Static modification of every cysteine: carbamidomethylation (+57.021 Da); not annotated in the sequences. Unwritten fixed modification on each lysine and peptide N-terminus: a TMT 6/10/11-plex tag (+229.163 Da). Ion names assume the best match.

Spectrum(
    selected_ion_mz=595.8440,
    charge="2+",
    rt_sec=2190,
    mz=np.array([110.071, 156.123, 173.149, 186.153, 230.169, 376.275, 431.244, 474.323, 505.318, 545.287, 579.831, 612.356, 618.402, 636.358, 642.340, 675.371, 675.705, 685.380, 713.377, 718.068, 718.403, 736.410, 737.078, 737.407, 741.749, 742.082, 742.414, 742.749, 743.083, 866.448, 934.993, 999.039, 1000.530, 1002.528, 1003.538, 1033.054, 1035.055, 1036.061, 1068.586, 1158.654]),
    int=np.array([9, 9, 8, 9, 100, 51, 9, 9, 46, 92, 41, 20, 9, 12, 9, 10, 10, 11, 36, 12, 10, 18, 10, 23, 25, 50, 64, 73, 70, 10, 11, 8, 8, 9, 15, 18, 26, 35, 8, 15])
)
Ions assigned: 376.28 y1 +K, 505.32 y2 +E, 618.40 y3 +L, 431.24 a3, 230.17 intact tag
Possible peptides:
* GGDNLEK (strong, 90%)
PTMs: only the fixed ones
Molecular formula: C45[13C]8H89N11[15N]2O17
Theoretical neutral mass: 1189.6708 Da
Precursor mass error: +2.2 ppm
Matched intensity: 21%
Cleavages seen: 3 of 6
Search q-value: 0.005

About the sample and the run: Sample source (organism): Mus musculus. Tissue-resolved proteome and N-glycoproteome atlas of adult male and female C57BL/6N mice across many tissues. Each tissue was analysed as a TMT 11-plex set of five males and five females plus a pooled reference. Sample conditions: strain: C57BL/6N; sex: male and female mixed in TMT set. The enzyme used for digestion was trypsin. Mass spectrometer: Orbitrap Exploris 240. Fragmentation method: HCD.